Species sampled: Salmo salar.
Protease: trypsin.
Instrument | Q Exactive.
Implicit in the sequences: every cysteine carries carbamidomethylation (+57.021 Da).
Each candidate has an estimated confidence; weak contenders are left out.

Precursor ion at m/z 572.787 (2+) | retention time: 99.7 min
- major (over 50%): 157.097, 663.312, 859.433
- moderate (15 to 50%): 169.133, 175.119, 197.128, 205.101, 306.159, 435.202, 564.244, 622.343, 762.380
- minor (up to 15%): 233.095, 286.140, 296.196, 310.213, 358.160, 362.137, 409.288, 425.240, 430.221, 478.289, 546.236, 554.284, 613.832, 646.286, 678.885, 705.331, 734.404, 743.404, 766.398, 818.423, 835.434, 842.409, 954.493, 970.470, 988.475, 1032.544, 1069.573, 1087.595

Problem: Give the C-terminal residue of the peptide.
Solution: Arginine (R)

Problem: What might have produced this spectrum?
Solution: [Carbamyl]-IEPVVEEMR
How sure: 90%

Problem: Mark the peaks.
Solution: b1 at 157.097, internal PV-CO at 169.133, y1 at 175.119, internal PV at 197.128, b2 at 286.140, internal PVV at 296.196, y2 at 306.159, internal VEE at 358.160, internal EPVV at 425.240, y7^2 at 430.221, y3 at 435.202, y4-H2O at 546.236, internal PVVEE at 554.284, y4 at 564.244, y5-NH3 at 646.286, y5 at 663.312, y6 at 762.380, y7-NH3 at 842.409, y7 at 859.433, y8 at 988.475

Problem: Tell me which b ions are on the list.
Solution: b1 and b2.

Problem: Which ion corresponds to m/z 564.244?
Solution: Assignment for m/z 564.244: y4, i.e. the last 4 residues (EEMR), charge 1+.